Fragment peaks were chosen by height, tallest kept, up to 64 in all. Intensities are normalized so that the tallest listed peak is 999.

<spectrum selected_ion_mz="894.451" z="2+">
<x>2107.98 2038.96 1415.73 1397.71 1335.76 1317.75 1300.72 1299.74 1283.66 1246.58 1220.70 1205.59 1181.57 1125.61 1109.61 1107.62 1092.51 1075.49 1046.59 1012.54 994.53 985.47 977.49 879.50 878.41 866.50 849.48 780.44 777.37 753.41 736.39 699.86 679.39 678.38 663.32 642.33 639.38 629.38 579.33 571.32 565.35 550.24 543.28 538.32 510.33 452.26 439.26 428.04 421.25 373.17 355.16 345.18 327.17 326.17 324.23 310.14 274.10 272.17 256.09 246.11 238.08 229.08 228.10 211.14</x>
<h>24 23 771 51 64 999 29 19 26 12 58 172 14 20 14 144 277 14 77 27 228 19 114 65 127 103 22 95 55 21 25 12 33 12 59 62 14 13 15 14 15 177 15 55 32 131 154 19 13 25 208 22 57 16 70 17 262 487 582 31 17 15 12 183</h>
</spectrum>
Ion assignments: {"272.17": "y2 +PR", "550.24": "y4 +PT(ph)", "663.32": "y5 +L", "777.37": "y6 +N", "878.41": "y7 +T", "977.49": "y8 +V", "1092.51": "y9 +D", "1205.59": "y10 +I", "1415.73": "y12 +PL", "274.10": "b3 +DAS", "373.17": "b4 +V", "452.26": "y4-H3PO4", "679.39": "y6-H3PO4", "780.44": "y7-H3PO4", "879.50": "y8-H3PO4", "994.53": "y9-H3PO4", "1075.49": "y9-NH3", "1107.62": "y10-H3PO4", "1220.70": "y11-H3PO4", "1317.75": "y12-H3PO4", "1397.71": "y12-H2O", "699.86": "y12-NH3++", "256.09": "b3-H2O", "355.16": "b4-H2O", "678.38": "b7-H2O", "246.11": "a3", "345.18": "a4", "211.14": "int. PL", "324.23": "int. PLI", "439.26": "int. PLID", "538.32": "int. PLIDV", "639.38": "int. PLIDVT"}
Candidate sequences:
1) DASVPLIDVTNLPT(ph)PR [0.99]
Elemental formula: C75H127N20O28P | Theoretical neutral mass: 1786.8866 Da | Matched intensity: 87% | Backbone bonds with an ion: 10 of 15 | Protein: Exocyst complex component 4 (EXOC4, Q96A65) | Protein positions: 224-239 | Stretches of unproven order: D1-S3, P5-L6, P13-T14, P15-R16

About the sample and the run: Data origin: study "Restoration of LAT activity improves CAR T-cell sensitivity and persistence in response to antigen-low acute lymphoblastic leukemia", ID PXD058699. The sample originates from Homo sapiens. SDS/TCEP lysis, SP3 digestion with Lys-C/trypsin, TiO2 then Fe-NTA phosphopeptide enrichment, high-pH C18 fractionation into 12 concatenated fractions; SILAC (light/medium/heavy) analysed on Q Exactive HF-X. The peptides come from proteins digested with trypsin. Which instrument? Q Exactive HF-X. Fragment peaks have been charge-reduced to 1+ wherever their charge could be determined.